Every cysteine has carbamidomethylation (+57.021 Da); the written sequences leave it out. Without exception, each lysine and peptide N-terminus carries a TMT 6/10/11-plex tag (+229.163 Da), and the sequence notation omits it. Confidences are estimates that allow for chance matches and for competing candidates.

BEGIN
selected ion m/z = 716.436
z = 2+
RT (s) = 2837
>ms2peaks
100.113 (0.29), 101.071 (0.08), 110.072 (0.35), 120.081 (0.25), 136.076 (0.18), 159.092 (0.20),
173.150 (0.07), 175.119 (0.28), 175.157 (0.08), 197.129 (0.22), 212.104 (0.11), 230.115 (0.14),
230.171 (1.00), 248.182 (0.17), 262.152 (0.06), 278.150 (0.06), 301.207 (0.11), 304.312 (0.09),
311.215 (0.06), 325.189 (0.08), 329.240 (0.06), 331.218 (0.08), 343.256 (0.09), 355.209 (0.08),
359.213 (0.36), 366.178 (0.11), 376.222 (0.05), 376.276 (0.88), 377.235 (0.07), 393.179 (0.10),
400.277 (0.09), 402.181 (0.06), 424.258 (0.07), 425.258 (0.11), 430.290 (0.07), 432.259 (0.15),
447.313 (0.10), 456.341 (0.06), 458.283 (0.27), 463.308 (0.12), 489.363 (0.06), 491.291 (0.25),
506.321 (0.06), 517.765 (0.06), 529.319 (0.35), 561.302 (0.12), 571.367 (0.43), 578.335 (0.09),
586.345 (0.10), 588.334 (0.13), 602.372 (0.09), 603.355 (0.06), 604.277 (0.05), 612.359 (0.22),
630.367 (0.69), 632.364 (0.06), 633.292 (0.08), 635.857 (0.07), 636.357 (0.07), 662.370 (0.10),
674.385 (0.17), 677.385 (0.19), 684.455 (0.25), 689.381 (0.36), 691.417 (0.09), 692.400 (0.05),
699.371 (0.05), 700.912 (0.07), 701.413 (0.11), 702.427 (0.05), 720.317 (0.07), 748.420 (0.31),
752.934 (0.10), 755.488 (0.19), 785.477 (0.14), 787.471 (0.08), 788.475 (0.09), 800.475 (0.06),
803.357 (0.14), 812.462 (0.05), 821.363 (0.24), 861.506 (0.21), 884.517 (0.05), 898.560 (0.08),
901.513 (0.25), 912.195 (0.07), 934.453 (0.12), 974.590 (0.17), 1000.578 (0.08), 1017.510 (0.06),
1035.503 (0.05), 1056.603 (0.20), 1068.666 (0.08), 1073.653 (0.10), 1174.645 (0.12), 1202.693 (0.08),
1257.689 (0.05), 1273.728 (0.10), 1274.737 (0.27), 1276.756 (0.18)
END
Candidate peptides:
#1 EVLIAWDK - 99%
Mods: only the fixed ones; Monoisotopic mass: 1430.8539 Da; Bond coverage: 6 of 7; Protein match: TBC1 domain family member 4 (Tbc1d4, D3ZGN0); Location: 898-905; Organism: Rattus norvegicus; Measured neutral mass: 1430.857 Da; Residues the ladder does not order: W6-D7
Fragment matches: y1 (376.276); y3 (677.385); y4 (748.420); y5 (861.506); y6 (974.590); y7 (1073.653); b1 (359.213); b2 (458.283); b3 (571.367); b4 (684.455); b5 (755.488); b7 (1056.603); a1 (331.218); a2 (430.290); immonium W (159.092); cleaved tag (230.171)

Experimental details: The specimen is from Rattus norvegicus. Recorded for this sample: material: adenohypophysis; multiplexed conditions: negative control and GnRH (gonadorelin) treated. The proteins underwent trypsin digestion. Setup: Q Exactive HF, HCD.